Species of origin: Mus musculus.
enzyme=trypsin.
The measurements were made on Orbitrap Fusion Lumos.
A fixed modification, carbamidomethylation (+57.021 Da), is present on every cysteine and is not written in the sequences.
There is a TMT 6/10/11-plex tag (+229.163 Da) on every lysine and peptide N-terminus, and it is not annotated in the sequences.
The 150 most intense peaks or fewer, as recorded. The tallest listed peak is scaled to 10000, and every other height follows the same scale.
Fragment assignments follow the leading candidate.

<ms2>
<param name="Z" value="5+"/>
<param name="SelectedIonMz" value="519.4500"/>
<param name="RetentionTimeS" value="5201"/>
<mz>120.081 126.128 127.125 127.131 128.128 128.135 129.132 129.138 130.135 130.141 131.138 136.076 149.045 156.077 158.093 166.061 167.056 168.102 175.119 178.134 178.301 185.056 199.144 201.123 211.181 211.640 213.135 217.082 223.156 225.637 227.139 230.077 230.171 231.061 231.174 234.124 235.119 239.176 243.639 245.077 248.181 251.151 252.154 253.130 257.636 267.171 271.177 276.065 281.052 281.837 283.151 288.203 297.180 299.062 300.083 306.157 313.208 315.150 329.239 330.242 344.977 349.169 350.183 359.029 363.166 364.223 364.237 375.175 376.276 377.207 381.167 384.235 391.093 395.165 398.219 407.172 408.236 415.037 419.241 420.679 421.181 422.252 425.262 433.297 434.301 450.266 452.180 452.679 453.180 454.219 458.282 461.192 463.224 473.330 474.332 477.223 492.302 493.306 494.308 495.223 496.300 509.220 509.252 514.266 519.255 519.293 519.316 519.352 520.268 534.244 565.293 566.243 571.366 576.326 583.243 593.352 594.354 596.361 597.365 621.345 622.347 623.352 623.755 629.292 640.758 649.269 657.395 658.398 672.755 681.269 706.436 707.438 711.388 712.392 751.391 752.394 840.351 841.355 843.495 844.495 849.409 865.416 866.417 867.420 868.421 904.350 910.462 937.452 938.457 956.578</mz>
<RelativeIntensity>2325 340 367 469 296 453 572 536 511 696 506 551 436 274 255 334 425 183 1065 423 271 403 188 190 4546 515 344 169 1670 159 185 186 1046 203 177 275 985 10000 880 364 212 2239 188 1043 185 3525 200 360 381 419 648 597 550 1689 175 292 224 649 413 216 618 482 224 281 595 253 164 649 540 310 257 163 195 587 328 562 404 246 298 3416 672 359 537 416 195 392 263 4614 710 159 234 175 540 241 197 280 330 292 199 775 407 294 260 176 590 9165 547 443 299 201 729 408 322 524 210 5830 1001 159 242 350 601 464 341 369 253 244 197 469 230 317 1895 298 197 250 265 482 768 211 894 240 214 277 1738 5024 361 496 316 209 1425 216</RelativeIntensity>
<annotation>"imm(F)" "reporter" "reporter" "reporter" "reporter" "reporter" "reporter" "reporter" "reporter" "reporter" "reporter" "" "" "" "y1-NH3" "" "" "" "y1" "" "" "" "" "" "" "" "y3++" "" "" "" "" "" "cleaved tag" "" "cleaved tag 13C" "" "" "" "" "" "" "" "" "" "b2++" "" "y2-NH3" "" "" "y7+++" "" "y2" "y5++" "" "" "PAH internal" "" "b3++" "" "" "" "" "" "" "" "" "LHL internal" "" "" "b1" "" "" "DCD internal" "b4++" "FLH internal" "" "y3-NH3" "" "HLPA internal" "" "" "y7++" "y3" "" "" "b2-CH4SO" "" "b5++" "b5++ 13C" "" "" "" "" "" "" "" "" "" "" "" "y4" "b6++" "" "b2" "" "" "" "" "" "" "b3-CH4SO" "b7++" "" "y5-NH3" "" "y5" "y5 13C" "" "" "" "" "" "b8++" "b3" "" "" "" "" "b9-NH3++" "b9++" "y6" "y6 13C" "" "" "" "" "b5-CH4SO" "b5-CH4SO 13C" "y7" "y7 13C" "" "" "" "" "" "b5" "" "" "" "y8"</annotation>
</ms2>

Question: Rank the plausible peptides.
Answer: M[Oxidation]HDCDINDDEFLHLPAHLR
Estimated probability: 99%
Competing matches: none in contention

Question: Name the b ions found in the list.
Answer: b1, b2, b3, b4, b5, b6, b7, b8 and b9.